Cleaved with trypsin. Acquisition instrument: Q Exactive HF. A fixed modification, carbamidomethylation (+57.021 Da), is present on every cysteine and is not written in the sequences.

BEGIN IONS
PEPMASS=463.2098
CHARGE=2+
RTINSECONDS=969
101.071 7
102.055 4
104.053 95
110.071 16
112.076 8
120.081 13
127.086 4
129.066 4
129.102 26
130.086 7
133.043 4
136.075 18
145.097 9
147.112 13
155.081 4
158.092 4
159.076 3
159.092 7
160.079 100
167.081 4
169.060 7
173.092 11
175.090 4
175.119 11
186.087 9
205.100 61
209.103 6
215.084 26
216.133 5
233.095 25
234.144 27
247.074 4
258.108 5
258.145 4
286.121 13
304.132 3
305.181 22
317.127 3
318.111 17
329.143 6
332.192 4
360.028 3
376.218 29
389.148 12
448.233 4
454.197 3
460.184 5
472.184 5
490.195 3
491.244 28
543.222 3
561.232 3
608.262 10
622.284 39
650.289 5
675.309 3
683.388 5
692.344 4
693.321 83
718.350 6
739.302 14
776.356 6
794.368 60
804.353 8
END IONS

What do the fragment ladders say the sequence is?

The precursor, m/z 463.2098 with charge state 2+, has neutral mass 924.405 Da.

y series from the C-terminal end, starting value H2O + H+ (19.018):
y1 147.112: +128.094 = K
y2 234.144: +87.032 = S
y3 305.181: +71.037 = A
y4 376.218: +71.037 = A
y5 491.244: +115.026 = D
y6 622.284: +131.040 = M
y7 693.321: +71.037 = A
y8 794.368: +101.047 = T
Subtract the last y ion from the whole peptide (MH+): 131.04 = M

From a start of one proton (1.007), the b ions read from the N-terminal end:
b2 233.095: +232.088 = a gap that fits M + T (order open)
b3 304.132: +71.037 = A

The sequence assigned to this spectrum is MTAMDAASK, and its computed mass is 924.404 Da.

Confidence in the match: 0.99
Fragment annotation: 104.053 imm. M, 129.102 y1-H2O, 130.086 y1-NH3, 145.097 internal TA-CO, 147.112 y1, 155.081 internal TA-H2O, 159.076 internal AS, 173.092 internal TA, 205.100 a2, 215.084 b2-H2O, 216.133 y2-H2O, 233.095 b2, 234.144 y2, 247.074 internal MD, 258.108 internal DAA, 286.121 b3-H2O, 304.132 b3, 305.181 y3, 318.111 internal AMD, 376.218 y4, 389.148 internal AMDA, 491.244 y5, 622.284 y6, 675.309 y7-H2O, 693.321 y7, 776.356 y8-H2O, 794.368 y8